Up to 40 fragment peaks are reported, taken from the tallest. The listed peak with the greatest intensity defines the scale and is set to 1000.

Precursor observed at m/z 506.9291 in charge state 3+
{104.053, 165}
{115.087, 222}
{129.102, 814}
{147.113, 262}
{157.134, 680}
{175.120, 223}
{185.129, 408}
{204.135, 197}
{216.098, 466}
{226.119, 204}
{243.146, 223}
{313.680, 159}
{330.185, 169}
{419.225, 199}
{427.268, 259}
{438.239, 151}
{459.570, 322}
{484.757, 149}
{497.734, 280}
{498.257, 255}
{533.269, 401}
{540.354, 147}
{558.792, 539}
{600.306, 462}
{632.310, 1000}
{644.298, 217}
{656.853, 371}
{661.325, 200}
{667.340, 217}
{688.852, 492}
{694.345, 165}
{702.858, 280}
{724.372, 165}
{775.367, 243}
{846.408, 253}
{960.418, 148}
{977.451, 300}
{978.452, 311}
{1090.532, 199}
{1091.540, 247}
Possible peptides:
  AAIM[+15.9949]ADRGDLEGKR | good
Formula: C61H107N21O22S | Precursor error: +2.3 ppm | Matched intensity: 33% | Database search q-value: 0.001 | Species: Methanococcus maripaludis | Residues the ladder does not order: A5-K13
Labelled peaks:
632.310 → y11²⁺
558.792 → y10²⁺
688.852 → y12²⁺
600.306 → y11-CH4SO²⁺
656.853 → y12-CH4SO²⁺
459.570 → y12³⁺
175.120 → y1
115.087 → a2
104.053 → M immonium
724.372 → y13²⁺
Likely also present: LANKLMANQNNTGK, charge 3, m/z 506.27; its peaks: y1 147.113, b2 185.129, y2 204.135, y4 419.225, b4 427.268, y5 533.269, b5 540.354, y6 661.325, y7 775.367, y8 846.408, y9 977.451, y10 1090.532

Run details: The study covers Nitratidesulfovibrio vulgaris str. Hildenborough and Methanococcus maripaludis S2. Experimental condition: treatment: monoculture; material: whole cells; medium: CCMA medium, anaerobic, 37 °C; time: stationary phase. Digestion enzyme: trypsin. Measured on Orbitrap Exploris 480 (HCD).